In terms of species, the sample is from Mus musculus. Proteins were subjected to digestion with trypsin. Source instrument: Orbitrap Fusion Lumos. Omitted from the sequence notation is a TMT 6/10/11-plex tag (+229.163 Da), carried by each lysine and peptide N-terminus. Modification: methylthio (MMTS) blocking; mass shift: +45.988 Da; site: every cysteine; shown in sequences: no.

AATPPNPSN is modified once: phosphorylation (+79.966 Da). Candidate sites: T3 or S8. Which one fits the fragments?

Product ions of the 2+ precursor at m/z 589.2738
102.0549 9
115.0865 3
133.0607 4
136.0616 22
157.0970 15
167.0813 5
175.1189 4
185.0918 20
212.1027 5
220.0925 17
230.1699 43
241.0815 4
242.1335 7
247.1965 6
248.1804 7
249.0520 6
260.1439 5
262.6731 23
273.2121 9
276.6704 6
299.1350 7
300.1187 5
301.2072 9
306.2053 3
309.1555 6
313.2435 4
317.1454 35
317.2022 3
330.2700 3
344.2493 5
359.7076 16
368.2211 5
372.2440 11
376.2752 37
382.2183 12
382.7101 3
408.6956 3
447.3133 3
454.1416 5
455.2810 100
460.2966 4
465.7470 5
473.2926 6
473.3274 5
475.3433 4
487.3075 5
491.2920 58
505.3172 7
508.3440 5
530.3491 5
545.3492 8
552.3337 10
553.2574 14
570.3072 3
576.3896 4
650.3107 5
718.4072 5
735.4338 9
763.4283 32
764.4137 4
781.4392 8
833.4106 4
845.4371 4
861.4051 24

ion(s): y_2 at 220.0925, y_3 at 317.1454 and b_6 at 861.4051 | fits: T3 | does not fit: S8. The location is T3: AAT(+79.97)PPNPSN.

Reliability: very high, 99%
Assigned peaks:
133.06 → y_1
220.09 → y_2
230.17 → cleaved tag
273.21 → a_1
299.14 → y_3-H2O
300.12 → y_3-NH3
301.21 → b_1
309.16 → PPN internal
317.15 → y_3
344.25 → a_2
372.24 → b_2
455.28 → b_3-H3PO4
552.33 → b_4-H3PO4
553.26 → b_3
650.31 → b_4
763.43 → b_6-H3PO4
833.41 → a_6
861.41 → b_6